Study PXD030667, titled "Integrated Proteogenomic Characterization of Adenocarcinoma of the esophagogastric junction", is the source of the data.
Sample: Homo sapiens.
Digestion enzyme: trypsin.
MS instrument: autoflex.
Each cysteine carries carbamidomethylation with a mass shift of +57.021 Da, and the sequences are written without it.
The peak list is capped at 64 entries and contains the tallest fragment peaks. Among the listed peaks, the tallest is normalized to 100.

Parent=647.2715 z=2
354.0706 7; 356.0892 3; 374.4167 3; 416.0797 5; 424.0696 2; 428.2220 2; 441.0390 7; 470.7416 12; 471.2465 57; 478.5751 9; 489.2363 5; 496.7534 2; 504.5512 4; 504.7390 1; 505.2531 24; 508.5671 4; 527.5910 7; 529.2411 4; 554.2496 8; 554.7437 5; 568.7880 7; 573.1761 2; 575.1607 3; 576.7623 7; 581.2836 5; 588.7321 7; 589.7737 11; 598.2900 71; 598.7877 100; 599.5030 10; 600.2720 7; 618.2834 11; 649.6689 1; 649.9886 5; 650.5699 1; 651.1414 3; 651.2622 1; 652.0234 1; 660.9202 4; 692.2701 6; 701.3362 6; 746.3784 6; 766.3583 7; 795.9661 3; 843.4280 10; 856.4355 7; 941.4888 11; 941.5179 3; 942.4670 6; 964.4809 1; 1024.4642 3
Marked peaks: 489.2363 = y4, 618.2834 = y5 +E, 746.3784 = y6 +K, 843.4280 = y7 +P, 470.7416 = y8++ +P, 554.2496 = y9++ +S(+79.97), 354.0706 = b3 +ADS(+79.97), 600.2720 = y5-H2O, 505.2531 = y9-H3PO4++, 598.2900 = precursor-H3PO4++, 598.7877 = precursor-H3PO4++ isotope
Best match: ADS(+79.97)PPKEEQGR, probability 99%
Molecular formula: C49H81N16O23P
Calculated mass: 1292.5398 Da
Error: -8.8 ppm
Backbone bonds with an ion: 6 of 10
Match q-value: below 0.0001
From protein: Zinc phosphodiesterase ELAC protein 1 (ELAC1, Q9H777)
Location: 144-154
Organism: Homo sapiens
Neutral mass: 1292.528 Da